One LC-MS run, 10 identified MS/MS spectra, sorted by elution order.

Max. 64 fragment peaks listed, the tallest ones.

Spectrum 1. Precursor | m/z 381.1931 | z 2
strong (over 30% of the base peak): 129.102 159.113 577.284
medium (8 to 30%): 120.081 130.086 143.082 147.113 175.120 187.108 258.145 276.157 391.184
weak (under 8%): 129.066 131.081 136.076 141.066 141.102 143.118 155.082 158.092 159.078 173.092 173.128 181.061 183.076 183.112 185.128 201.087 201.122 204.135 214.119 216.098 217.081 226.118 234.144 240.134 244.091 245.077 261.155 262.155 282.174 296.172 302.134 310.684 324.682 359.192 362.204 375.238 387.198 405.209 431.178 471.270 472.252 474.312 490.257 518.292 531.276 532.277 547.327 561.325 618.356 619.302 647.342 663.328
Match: AAEDISR, 90%
Modifications: none
Elemental formula: C30H52N10O13
Precursor error: +0.2 ppm
Bond coverage: 5 of 6
Observed mass: 760.372 Da
Annotated peaks: b2+ (143.082) | y1-NH3+ (158.092) | y1+ (175.120) | y2+ (262.155) | y3+ (375.238) | y4-H2O+ (472.252) | y4+ (490.257) | y5+ (619.302)

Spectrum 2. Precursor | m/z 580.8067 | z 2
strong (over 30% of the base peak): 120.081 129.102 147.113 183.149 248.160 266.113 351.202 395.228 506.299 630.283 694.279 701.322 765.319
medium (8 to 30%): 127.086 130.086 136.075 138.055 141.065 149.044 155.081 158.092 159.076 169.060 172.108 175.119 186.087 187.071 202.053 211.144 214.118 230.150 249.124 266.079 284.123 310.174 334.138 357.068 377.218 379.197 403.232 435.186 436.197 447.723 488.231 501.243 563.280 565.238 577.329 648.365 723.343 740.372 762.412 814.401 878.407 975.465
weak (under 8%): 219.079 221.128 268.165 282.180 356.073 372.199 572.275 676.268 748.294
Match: VNGQNAAPVYK, 90%
Modifications: none
Elemental formula: C51H81N15O16
Precursor error: +0.2 ppm
Bond coverage: 7 of 10
Observed mass: 1159.599 Da
Annotated peaks: y1-H2O+ (129.102) | y1-NH3+ (130.086) | Y immonium (136.075) | y1+ (147.113) | b2+ (214.118) | y2+ (310.174) | y4+ (506.299) | y5+ (577.329) | y6+ (648.365) | y7+ (762.412)

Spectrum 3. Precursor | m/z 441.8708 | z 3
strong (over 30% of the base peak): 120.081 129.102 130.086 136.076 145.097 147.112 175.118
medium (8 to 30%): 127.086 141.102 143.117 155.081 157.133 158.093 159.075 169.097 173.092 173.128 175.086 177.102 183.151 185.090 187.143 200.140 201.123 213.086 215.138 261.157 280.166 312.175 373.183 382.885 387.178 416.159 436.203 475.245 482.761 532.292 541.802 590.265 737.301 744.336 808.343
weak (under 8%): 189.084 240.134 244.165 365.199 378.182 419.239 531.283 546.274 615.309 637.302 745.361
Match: TAETLAM[Oxidation]DYHR, 99%
Modifications: oxidation on M7
Elemental formula: C55H86N16O20S
Precursor error: -1.5 ppm
Bond coverage: 7 of 10
Observed mass: 1322.591 Da
Annotated peaks: Y immonium (136.076) | a2+ (145.097) | b2-H2O+ (155.081) | y1-NH3+ (158.093) | b2+ (173.092) | y1+ (175.118) | y2+ (312.175) | y3+ (475.245) | y4+ (590.265) | y5+ (737.301) | y6-CH4SO+ (744.336) | y6+ (808.343)

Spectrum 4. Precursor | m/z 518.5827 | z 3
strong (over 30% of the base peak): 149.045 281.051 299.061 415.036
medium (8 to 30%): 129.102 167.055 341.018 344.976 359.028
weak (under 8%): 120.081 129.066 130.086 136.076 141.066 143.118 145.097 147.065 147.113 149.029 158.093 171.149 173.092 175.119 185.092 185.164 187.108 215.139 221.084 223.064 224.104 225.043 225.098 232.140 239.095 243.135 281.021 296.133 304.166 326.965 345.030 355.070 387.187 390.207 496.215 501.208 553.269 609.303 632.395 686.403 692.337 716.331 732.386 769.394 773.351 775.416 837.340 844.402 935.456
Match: SHAAELTAGYYNTR, 90%
Modifications: none
Elemental formula: C67H100N20O23
Precursor error: -0.5 ppm
Bond coverage: 10 of 13
Observed mass: 1552.726 Da
Annotated peaks: Y immonium (136.076) | y1-NH3+ (158.093) | y1+ (175.119) | b2+ (225.098) | b3+ (296.133) | y6++ (387.187) | y3+ (390.207) | b5+ (496.215) | y4+ (553.269) | b6+ (609.303) | b7-H2O+ (692.337) | y5+ (716.331) | y6+ (773.351) | y7+ (844.402)

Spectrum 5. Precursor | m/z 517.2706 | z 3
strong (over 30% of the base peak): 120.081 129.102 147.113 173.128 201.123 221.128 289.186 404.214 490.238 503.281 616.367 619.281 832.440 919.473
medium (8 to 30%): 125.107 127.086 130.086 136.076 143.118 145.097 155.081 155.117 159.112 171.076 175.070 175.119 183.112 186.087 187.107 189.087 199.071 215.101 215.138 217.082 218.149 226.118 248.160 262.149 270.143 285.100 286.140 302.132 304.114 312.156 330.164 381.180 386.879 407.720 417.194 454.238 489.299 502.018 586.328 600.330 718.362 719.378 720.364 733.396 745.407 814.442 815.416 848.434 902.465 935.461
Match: RAFDEVNTQLQTK, 99%
Modifications: none
Elemental formula: C66H108N20O23
Precursor error: +0.2 ppm
Bond coverage: 6 of 12
Observed mass: 1548.790 Da
Annotated peaks: F immonium (120.081) | y1-H2O+ (129.102) | y1-NH3+ (130.086) | y1+ (147.113) | y2+ (248.160) | y7-H2O++ (407.720) | y4+ (489.299) | b4+ (490.238) | y5-NH3+ (600.330) | b5+ (619.281) | b6+ (718.362) | y7-H2O+ (814.442) | y7-NH3+ (815.416) | y7+ (832.440)

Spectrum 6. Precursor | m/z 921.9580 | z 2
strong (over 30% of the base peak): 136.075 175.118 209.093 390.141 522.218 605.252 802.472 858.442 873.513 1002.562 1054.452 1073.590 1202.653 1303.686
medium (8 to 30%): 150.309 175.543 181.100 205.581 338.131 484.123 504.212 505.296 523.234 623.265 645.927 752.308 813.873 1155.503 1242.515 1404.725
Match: [Gln->pyro-Glu]-QPETTTEAEAPSLTTKR, 99%
Modifications: cyclisation to pyroglutamate on the N-terminus
Elemental formula: C77H127N21O31
Precursor error: +0.4 ppm
Bond coverage: 10 of 16
Observed mass: 1841.901 Da
Annotated peaks: y1+ (175.118) | a2+ (181.100) | b2+ (209.093) | b3+ (338.131) | b5-H2O+ (522.218) | b6-H2O+ (623.265) | b7-H2O+ (752.308) | y7+ (802.472) | y8+ (873.513) | y9+ (1002.562) | y10+ (1073.590) | y11+ (1202.653) | y12+ (1303.686) | y13+ (1404.725)

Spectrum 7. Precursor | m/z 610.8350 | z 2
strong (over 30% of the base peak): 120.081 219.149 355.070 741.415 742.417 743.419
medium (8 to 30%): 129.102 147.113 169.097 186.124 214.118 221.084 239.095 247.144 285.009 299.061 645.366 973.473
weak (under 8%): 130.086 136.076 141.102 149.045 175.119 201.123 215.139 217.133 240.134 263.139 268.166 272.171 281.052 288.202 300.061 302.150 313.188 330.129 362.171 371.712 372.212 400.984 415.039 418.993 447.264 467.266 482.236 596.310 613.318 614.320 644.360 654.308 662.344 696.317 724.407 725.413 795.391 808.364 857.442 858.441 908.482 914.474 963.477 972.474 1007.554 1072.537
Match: NVVFVTNNSVK, 98%
Modifications: none
Elemental formula: C54H89N15O17
Precursor error: -0.5 ppm
Bond coverage: 5 of 10
Observed mass: 1219.655 Da
Annotated peaks: F immonium (120.081) | y1-H2O+ (129.102) | y1-NH3+ (130.086) | y1+ (147.113) | a2+ (186.124) | b2+ (214.118) | b3+ (313.188) | y7-H2O++ (372.212) | y4+ (447.264) | y6+ (662.344) | y7-H2O+ (743.419) | y8+ (908.482) | y9+ (1007.554)

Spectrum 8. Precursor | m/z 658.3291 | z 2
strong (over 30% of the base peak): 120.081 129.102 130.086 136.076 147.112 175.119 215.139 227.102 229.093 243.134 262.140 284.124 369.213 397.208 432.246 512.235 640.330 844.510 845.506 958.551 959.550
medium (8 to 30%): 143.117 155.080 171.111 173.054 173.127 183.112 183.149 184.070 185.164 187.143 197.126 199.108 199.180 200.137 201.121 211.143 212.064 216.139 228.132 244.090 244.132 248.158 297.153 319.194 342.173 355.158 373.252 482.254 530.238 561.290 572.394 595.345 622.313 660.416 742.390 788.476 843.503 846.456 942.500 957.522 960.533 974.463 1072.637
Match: NNLESYIYATK, 99%
Modifications: none
Elemental formula: C59H90N14O20
Precursor error: -1.5 ppm
Bond coverage: 7 of 10
Observed mass: 1314.644 Da
Annotated peaks: y1-H2O+ (129.102) | y1-NH3+ (130.086) | Y immonium (136.076) | y1+ (147.112) | b2-NH3+ (212.064) | b2+ (229.093) | y2+ (248.158) | y3+ (319.194) | b3+ (342.173) | y4+ (482.254) | y5+ (595.345) | y8+ (974.463)

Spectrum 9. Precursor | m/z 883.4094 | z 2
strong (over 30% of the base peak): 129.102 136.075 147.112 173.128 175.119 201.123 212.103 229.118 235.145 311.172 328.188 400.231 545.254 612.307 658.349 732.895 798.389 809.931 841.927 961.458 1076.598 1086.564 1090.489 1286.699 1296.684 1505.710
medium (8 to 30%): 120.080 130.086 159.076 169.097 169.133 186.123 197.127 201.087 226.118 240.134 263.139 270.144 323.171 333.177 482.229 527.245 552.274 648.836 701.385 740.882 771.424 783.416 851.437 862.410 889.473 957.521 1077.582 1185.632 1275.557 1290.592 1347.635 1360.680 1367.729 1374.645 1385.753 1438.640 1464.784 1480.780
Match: DLVVDM[Oxidation]TNFYNQYK, 90%
Modifications: oxidation on M6
Elemental formula: C79H116N18O26S
Precursor error: +0.8 ppm
Bond coverage: 5 of 13
Observed mass: 1764.804 Da
Annotated peaks: F immonium (120.080) | y1-H2O+ (129.102) | y1-NH3+ (130.086) | Y immonium (136.075) | y1+ (147.112) | a2+ (201.123) | b2+ (229.118) | b3+ (328.188) | y4+ (552.274) | y6+ (862.410) | y10-CH4SO+ (1275.557) | y11+ (1438.640)

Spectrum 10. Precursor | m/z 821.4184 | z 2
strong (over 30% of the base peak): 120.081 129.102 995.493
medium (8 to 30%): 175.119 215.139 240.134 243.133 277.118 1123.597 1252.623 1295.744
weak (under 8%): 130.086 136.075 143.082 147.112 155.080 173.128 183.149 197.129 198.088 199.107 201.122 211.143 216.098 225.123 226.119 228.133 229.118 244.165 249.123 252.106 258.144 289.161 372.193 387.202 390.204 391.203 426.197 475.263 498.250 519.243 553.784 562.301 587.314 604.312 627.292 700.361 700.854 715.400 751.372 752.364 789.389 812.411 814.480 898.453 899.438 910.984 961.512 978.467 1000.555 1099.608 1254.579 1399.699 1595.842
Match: ELFEKPFFESVNR, 99%
Modifications: none
Elemental formula: C77H112N18O22
Precursor error: +1.5 ppm
Bond coverage: 10 of 12
Observed mass: 1640.822 Da
Annotated peaks: F immonium (120.081) | y1+ (175.119) | a2+ (215.139) | b2-H2O+ (225.123) | int(EK-H2O) (240.134) | b2+ (243.133) | int(FE-CO) (249.123) | int(EK) (258.144) | int(FE) (277.118) | y2+ (289.161) | b3-H2O+ (372.193) | b3+ (390.204) | y4+ (475.263) | y8++ (498.250) | b4+ (519.243) | y9-NH3++ (553.784) | y9++ (562.301) | y5+ (604.312) | y11++ (700.361) | y6+ (751.372) | parent-H2O++ (812.411) | y7+ (898.453) | y8-NH3+ (978.467) | y8+ (995.493) | y9+ (1123.597) | y10+ (1252.623) | y11+ (1399.699)
Looks chimeric with: VENTVTPQADNPVVWVKPVTDR/3 at m/z 822.10, with b2+ (229.118) | y5+ (587.314) | y7+ (814.480) | y8+ (1000.555) | y11+ (1295.744)

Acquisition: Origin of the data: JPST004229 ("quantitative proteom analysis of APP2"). Organism(s): Arabidopsis thaliana. The study examines how Rubisco large subunit (RbcL) in Arabidopsis is processed at its N-terminus by chloroplast aminopeptidases (MetAP1C, AMPP2) and the acetyltransferase GNAT7. It asks how disrupting this pathway affects Rubisco assembly, stimulation and stability. This dataset is a quantitative proteome analysis related to AMPP2. Digested with trypsin. Acquisition details: instrument Orbitrap Exploris 480, fragmentation HCD.